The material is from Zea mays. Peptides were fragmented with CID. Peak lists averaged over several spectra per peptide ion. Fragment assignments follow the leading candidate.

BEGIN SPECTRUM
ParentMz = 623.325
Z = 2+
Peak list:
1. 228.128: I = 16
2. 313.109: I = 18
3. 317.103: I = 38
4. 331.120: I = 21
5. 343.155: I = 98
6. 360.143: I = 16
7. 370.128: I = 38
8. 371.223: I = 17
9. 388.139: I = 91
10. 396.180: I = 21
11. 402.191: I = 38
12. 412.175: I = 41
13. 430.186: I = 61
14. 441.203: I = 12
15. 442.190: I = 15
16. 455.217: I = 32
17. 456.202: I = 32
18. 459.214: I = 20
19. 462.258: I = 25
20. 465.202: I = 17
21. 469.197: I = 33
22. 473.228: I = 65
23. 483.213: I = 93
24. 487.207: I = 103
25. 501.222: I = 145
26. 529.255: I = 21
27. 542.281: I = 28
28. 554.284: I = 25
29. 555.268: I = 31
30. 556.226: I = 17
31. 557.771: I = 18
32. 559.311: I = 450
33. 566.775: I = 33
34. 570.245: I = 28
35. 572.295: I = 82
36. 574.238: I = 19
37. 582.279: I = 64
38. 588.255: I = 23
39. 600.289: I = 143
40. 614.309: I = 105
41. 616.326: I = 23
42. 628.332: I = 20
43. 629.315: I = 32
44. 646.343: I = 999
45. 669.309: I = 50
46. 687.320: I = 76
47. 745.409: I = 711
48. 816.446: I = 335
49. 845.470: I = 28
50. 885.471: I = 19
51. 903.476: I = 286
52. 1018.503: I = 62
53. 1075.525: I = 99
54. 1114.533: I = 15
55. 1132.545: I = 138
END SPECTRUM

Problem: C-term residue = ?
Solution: Arginine [R].

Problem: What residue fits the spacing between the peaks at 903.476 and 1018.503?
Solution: Gap 115.027: aspartate (D), residue mass 115.027.

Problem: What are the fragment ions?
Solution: b3 = 228.128, int GGDS = 317.103, int GDSA = 331.120, b4 = 343.155, a5 = 402.191, b5-H2O = 412.175, b5 = 430.186, y4 = 462.258, a6 = 473.228, b6-H2O = 483.213, b6 = 501.222, y11-H2O^2 = 529.255, y5-NH3 = 542.281, y12-H2O^2 = 557.771, y5 = 559.311, y12^2 = 566.775, a7 = 572.295, b7-H2O = 582.279, b7 = 600.289, prec-H2O^2 = 614.309, y6-H2O = 628.332, y6-NH3 = 629.315, y6 = 646.343, b8-H2O = 669.309, b8 = 687.320, y7 = 745.409, y8 = 816.446, y9-H2O = 885.471, y9 = 903.476, y10 = 1018.503, y11 = 1075.525, y12-H2O = 1114.533, y12 = 1132.545

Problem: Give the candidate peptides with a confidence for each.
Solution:
1. LGGDSAVSPSTVR, probability 99%